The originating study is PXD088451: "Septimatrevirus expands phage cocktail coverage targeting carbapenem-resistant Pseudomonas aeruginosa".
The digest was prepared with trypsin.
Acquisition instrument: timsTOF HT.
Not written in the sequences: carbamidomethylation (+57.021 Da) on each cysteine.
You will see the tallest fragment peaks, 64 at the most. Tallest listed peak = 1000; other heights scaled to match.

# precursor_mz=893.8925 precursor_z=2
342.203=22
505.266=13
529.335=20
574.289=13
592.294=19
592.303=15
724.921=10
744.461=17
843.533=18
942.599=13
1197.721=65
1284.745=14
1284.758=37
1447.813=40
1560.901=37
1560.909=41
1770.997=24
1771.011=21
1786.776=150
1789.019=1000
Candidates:
1) VGLENYLQSHMHEDD (uncertain, 60%)
2) none of these (uncertain, 40%)
Fragment annotation:
342.203=22 <?>
505.266=13 <?>
529.335=20 <?>
574.289=13 <?>
592.294=19 <?>
592.303=15 <?>
724.921=10 <?>
744.461=17 <?>
843.533=18 <?>
942.599=13 <?>
1197.721=65 <?>
1284.745=14 <?>
1284.758=37 <?>
1447.813=40 <?>
1560.901=37 <?>
1560.909=41 <?>
1770.997=24 <?>
1771.011=21 <?>
1786.776=150 <precursor+>
1789.019=1000 <?>